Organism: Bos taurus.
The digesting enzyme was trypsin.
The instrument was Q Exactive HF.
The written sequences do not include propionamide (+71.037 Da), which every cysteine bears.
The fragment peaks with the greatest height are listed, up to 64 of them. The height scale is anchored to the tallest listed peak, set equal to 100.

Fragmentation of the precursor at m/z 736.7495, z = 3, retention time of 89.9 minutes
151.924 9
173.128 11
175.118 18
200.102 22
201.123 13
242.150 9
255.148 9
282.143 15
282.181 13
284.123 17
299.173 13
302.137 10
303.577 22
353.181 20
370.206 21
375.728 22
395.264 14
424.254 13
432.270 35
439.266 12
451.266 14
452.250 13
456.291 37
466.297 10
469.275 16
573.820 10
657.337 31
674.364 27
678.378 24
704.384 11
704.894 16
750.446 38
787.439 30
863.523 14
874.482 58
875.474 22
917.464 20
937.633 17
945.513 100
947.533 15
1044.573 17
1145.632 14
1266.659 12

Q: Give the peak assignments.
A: 173.128 = internal-TV-28, 175.118 = y1, 200.102 = b2, 201.123 = internal-TV, 242.150 = internal-AVA, 282.143 = b3-17, 282.181 = internal-PLA, 299.173 = b3, 353.181 = b4-17, 370.206 = b4, 395.264 = internal-PLAL, 439.266 = y4-17, 451.266 = b5-18, 452.250 = b5-17, 456.291 = y4, 466.297 = internal-PLALA, 469.275 = b5, 657.337 = y5-17, 674.364 = y5, 750.446 = b8, 787.439 = y6, 863.523 = b9, 874.482 = y7, 945.513 = y8, 1044.573 = y9, 1145.632 = y10

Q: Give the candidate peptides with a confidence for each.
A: QAVAVPLALAETVASLW(+31.99)PALR (0.90)

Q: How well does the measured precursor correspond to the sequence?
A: Expected m/z 736.7511; deviation -2.1 ppm.